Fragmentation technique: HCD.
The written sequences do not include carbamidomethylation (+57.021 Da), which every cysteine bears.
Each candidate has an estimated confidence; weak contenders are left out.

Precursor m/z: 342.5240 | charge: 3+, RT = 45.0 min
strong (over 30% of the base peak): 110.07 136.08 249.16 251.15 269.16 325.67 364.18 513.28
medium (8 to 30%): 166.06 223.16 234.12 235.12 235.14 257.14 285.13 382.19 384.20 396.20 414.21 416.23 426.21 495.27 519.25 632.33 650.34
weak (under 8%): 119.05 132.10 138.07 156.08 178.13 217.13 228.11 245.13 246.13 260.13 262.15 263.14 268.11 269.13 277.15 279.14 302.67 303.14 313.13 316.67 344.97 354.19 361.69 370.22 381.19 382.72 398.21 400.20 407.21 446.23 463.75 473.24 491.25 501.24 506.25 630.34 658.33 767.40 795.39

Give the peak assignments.
110.07 = imm(H) | 132.10 = y1 | 136.08 = imm(Y) | 235.12 = internal HP | 235.14 = a2 | 245.13 = b2-H2O | 249.16 = internal YI-CO | 251.15 = y2-H2O | 257.14 = b4 2+ | 263.14 = b2 | 269.16 = y2 | 277.15 = internal YI | 285.13 = internal FH | 325.67 = y5 2+ | 382.19 = internal HPF | 414.21 = internal YIH | 416.23 = y3 | 463.75 = y7 2+ | 495.27 = b4-H2O | 513.28 = b4 | 519.25 = internal HPFH | 650.34 = y5

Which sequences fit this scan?
VYIHPFHL
ID confidence: confident, 99%

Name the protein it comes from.
Angiotensinogen (AGT, P01019), residues 27 to 34.

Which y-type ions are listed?
y1, y2, y3, y5 and y7.